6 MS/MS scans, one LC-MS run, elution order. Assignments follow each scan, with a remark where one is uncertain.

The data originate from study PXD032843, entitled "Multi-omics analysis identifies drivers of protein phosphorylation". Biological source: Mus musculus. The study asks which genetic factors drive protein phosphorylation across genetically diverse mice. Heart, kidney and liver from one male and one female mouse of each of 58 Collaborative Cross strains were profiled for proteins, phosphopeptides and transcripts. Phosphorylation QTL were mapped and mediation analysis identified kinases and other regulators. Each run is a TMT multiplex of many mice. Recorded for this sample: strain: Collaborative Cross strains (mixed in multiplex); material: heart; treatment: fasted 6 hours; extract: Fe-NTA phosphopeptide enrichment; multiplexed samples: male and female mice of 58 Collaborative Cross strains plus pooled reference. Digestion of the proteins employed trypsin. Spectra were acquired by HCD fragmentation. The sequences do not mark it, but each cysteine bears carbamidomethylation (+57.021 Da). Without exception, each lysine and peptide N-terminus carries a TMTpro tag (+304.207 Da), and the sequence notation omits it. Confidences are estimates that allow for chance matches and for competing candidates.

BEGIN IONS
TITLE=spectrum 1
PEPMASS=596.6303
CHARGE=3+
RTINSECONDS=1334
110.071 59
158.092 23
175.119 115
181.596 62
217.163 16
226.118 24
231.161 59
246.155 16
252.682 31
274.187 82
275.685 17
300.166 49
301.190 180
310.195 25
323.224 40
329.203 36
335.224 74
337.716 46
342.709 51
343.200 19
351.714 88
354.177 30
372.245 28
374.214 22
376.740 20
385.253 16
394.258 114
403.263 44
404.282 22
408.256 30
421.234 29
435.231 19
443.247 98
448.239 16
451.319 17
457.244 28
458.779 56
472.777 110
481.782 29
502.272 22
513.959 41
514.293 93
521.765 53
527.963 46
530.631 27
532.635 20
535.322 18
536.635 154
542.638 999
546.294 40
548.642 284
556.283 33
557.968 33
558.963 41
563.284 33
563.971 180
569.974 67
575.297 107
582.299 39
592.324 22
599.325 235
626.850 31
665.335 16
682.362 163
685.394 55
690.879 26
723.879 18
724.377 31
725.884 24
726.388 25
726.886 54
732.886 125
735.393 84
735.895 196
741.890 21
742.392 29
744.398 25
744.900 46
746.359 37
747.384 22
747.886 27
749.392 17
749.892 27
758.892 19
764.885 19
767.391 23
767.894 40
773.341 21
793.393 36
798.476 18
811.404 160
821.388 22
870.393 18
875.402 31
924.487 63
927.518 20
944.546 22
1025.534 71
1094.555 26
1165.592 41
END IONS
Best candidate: RAS[Phospho]TIEM[Oxidation]PQQAR (highly likely, 85%); RAST[Phospho]IEM[Oxidation]PQQAR (less likely, 15%)
Localization is not certain.
Assigned peaks (top candidate): y(1)-NH3 = 158.09, y(1) = 175.12, b(1)++ = 231.16, y(2) = 246.16, y(5)++ = 300.17, b(3)-H3PO4++ = 301.19, b(4)-H3PO4++ = 351.71, PQQ internal = 354.18, y(3) = 374.21, b(5)-H3PO4++ = 408.26, b(5)-H2O++ = 448.24, b(5)++ = 457.24, b(6)-H3PO4++ = 472.78, y(4) = 502.27, b(6)++ = 521.77, b(7)-H3PO4++ = 546.29, p-H3PO4+++ = 563.97, p-CH4SO+++ = 575.30, y(5)-NH3 = 582.30, y(5) = 599.33, y(6)-CH4SO = 682.36, y(6) = 746.36, y(7)-CH4SO = 811.40, y(7) = 875.40, y(8)-CH4SO = 924.49, b(6)-H3PO4 = 944.55, y(9)-CH4SO = 1025.53

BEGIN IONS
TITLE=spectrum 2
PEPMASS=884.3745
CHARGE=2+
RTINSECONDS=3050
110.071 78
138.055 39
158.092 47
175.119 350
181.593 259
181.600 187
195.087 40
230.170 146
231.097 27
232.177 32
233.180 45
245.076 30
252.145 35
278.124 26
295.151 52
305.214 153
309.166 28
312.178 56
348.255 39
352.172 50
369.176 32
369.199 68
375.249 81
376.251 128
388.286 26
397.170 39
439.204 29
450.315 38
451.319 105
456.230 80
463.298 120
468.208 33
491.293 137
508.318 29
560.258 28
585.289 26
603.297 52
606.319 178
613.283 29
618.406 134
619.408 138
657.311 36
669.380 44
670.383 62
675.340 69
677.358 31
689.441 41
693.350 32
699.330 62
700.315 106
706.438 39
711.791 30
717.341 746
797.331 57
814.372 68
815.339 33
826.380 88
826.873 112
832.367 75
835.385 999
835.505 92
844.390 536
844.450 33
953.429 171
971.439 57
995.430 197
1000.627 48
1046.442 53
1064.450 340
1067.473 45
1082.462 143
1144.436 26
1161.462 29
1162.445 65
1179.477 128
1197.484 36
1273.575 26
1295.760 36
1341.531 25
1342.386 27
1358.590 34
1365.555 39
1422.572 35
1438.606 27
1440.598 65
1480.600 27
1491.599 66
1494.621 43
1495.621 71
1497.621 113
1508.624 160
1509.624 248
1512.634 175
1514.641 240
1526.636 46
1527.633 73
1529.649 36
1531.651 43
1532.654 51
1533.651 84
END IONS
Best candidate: WDS[Phospho]YDNFSGHR (almost certain, 99%)
Assigned peaks: Imm-H = 110.07, y(1)-NH3 = 158.09, y(1) = 175.12, GH internal = 195.09, y(2)-NH3 = 295.15, whole tag = 305.21, y(2) = 312.18, y(3)-NH3 = 352.17, y(3) = 369.20, y(4)-NH3 = 439.20, y(4) = 456.23, a(1) = 463.30, b(1) = 491.29, y(5)-H2O = 585.29, y(5) = 603.30, b(2) = 606.32, b(3)-H3PO4 = 675.34, y(6)-H2O = 699.33, y(6)-NH3 = 700.32, y(6) = 717.34, y(7)-NH3 = 815.34, y(7) = 832.37, p-H3PO4++ = 835.39, b(5)-H3PO4 = 953.43, y(8) = 995.43, y(9)-H3PO4 = 1064.45, b(6)-H3PO4 = 1067.47, y(10)-H3PO4 = 1179.48, b(9)-H3PO4 = 1358.59

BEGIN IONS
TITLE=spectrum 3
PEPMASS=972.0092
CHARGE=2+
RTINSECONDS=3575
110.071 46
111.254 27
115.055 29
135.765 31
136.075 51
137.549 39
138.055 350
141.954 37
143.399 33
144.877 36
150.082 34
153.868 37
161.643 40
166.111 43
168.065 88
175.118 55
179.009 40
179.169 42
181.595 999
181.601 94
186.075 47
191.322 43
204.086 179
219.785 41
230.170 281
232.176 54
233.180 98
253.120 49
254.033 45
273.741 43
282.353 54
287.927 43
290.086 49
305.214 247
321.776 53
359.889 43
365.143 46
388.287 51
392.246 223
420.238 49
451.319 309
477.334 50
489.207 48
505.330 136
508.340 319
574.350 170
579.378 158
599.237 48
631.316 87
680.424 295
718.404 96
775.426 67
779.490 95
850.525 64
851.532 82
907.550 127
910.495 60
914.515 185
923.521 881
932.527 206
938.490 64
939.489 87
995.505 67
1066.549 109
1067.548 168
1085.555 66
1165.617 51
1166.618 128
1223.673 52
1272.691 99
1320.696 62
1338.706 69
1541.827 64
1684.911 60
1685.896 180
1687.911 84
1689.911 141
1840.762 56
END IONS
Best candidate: SLS[Phospho]GSGYGAVTAGK (more likely than not, 75%); SLSGS[Phospho]GYGAVTAGK (less likely, 20%)
Localization is not certain.
Assigned peaks (top candidate): Imm-Y = 136.08, whole tag = 305.21, GSGY internal = 365.14, b(1) = 392.25, y(1) = 451.32, a(2) = 477.33, b(2) = 505.33, y(2) = 508.34, b(3)-H3PO4 = 574.35, y(3) = 579.38, y(4) = 680.42, b(5)-H3PO4 = 718.40, b(6)-H3PO4 = 775.43, y(5) = 779.49, y(6) = 850.53, y(7) = 907.55, b(7)-H3PO4 = 938.49, b(8)-H3PO4 = 995.51, b(9)-H3PO4 = 1066.55, b(10)-H3PO4 = 1165.62

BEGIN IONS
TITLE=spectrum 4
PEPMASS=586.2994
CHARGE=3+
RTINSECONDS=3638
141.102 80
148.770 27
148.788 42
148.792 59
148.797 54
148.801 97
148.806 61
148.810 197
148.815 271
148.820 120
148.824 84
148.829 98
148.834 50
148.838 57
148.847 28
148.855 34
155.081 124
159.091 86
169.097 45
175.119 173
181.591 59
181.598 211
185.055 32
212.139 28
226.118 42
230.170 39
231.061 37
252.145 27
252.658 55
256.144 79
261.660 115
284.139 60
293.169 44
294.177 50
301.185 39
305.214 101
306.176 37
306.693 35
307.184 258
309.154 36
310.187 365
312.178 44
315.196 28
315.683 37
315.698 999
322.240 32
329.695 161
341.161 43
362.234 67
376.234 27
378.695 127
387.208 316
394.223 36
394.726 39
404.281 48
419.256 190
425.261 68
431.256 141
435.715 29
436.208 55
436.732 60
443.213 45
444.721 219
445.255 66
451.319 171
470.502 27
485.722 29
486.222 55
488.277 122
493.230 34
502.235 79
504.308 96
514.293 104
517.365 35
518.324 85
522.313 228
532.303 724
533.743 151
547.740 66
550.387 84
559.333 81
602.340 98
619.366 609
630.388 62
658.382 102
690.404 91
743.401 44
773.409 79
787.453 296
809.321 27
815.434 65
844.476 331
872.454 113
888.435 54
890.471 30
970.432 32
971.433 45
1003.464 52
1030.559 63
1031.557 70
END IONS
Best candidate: GS[Phospho]TPWGPAPPLHR (more likely than not, 70%); GST[Phospho]PWGPAPPLHR (less likely, 30%)
Localization is not certain.
Assigned peaks (top candidate): Imm-W = 159.09, y(1) = 175.12, GPA internal = 226.12, y(4)++ = 261.66, whole tag = 305.21, y(5)++ = 310.19, y(2) = 312.18, PWG internal = 341.16, b(1) = 362.23, y(3) = 425.26, b(2)-H3PO4 = 431.26, PPLH internal = 445.26, y(4) = 522.31, b(3)-H3PO4 = 532.30, y(5)-NH3 = 602.34, y(5) = 619.37, y(6) = 690.40, y(7) = 787.45, b(5)-H3PO4 = 815.43, y(8) = 844.48, b(6)-H3PO4 = 872.45, b(6) = 970.43, y(9) = 1030.56, y(9) 13C = 1031.56

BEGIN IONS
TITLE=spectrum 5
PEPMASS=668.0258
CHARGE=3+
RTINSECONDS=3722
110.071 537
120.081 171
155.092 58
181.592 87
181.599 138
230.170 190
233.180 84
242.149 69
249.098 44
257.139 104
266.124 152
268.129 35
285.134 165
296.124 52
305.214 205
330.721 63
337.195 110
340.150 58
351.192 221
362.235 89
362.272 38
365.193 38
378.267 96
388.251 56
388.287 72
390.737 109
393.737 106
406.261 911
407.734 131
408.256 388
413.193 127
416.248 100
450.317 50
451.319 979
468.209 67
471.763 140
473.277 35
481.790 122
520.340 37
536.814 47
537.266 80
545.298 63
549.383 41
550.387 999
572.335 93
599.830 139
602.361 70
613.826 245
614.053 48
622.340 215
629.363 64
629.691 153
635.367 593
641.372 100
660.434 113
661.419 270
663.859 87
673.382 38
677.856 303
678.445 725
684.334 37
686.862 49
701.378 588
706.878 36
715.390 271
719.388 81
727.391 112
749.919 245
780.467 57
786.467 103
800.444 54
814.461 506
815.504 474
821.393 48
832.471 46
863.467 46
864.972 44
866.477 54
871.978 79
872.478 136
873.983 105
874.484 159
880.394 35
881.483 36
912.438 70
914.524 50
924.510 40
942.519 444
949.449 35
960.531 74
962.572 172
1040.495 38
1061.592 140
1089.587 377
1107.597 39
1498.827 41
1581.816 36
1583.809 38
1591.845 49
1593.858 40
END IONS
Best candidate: TPS[Phospho]EIQFHQVK (almost certain, 99%)
Assigned peaks: Imm-H = 110.07, Imm-F = 120.08, IQ internal = 242.15, FH-CO internal = 257.14, HQ internal = 266.12, FH internal = 285.13, whole tag = 305.21, HQV internal = 365.19, a(1) = 378.27, b(1) = 406.26, y(4)++ = 408.26, QFH internal = 413.19, y(1) = 451.32, y(5)-NH3++ = 473.28, y(5)++ = 481.79, y(2) = 550.39, b(3)-H3PO4 = 572.34, y(7)++ = 602.36, b(8)-H3PO4++ = 613.83, p-H3PO4+++ = 635.37, y(3)-H2O = 660.43, y(3)-NH3 = 661.42, b(9)-H3PO4++ = 677.86, y(3) = 678.45, b(4)-H3PO4 = 701.38, b(10)-H3PO4++ = 727.39, y(10)-H3PO4++ = 749.92, b(5)-H3PO4 = 814.46, y(4) = 815.50, b(5) = 912.44, b(6)-H3PO4 = 942.52, y(5) = 962.57, b(6) = 1040.50, b(7)-H3PO4 = 1089.59, y(10)-H3PO4 = 1498.83

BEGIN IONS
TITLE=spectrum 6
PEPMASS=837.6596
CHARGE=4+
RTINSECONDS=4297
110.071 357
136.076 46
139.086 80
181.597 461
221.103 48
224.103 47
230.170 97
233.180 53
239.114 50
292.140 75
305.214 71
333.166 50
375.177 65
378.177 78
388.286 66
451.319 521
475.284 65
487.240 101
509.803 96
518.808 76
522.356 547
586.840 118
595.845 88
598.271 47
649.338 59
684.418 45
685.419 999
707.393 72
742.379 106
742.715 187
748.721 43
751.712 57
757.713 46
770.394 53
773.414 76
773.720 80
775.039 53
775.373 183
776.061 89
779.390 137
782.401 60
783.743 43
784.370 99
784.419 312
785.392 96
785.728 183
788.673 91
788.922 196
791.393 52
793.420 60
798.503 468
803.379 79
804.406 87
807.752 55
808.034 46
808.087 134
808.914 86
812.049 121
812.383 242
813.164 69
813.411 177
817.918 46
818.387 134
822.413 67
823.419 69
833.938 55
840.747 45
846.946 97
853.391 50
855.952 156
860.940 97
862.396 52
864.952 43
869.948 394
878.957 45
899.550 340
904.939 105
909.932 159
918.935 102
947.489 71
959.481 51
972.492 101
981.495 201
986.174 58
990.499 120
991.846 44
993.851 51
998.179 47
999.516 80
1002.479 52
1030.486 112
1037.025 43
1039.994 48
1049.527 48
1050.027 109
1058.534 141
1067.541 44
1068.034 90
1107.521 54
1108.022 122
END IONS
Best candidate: TS[Phospho]SESIYSRPGSSIPGS[Phospho]PGHTIYAK (about even, 45%); TSS[Phospho]ESIYSRPGSSIPGS[Phospho]PGHTIYAK (less likely, 20%); T[Phospho]SSESIYSRPGSSIPGS[Phospho]PGHTIYAK (less likely, 15%); TSSES[Phospho]IYSRPGSSIPGS[Phospho]PGHTIYAK (less likely, 10%)
Localization is not certain.
Assigned peaks (top candidate): Imm-H = 110.07, Imm-Y = 136.08, HT-H2O internal = 221.10, HT internal = 239.11, PGH internal = 292.14, whole tag = 305.21, y(1) = 451.32, b(2)-H3PO4 = 475.28, y(6)-H2O++ = 509.80, y(6)++ = 518.81, y(2) = 522.36, y(8)-H2O++ = 586.84, y(8)++ = 595.85, b(9)-H3PO4++ = 649.34, y(3) = 685.42, y(11)-H3PO4++ = 707.39, y(4) = 798.50, y(12)-NH3++ = 804.41, p-H3PO4++++ = 813.16, b(13)-H3PO4++ = 813.41, b(13)-H2O++ = 853.39, b(13)++ = 862.40, b(14)-H3PO4++ = 869.95, y(5) = 899.55, b(14)-H2O++ = 909.93, b(14)++ = 918.94, b(17)-H3PO4++ = 1030.49, b(19)-H3PO4++ = 1107.52, b(19)-H3PO4++ 13C = 1108.02